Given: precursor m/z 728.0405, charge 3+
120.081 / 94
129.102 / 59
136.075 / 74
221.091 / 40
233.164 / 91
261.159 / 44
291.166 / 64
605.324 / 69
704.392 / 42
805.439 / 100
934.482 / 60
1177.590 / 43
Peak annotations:
291.166: y3 +GSK
605.324: y6 +NSI
704.392: y7 +V
805.439: y8 +T
934.482: y9 +E
261.159: b2 +FL
1177.590: b11
129.102: y1-H2O
233.164: a2
221.091: internal YG
120.081: immonium F
136.075: immonium Y
Likeliest peptide: FLEDPKGVYGAAETVNSIGSK - 90%
Modified residues: none
Precursor error: +2.0 ppm
Cleavages seen: 7 of 20
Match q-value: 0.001

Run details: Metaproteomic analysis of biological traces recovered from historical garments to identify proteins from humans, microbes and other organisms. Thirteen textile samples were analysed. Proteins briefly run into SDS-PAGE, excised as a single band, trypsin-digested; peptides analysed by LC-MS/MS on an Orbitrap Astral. Conditions of this sample: material: biological traces on historical clothing; extract: SDS-PAGE single band, trypsin digest. Proteins were proteolysed with trypsin. Instrument: Orbitrap Astral.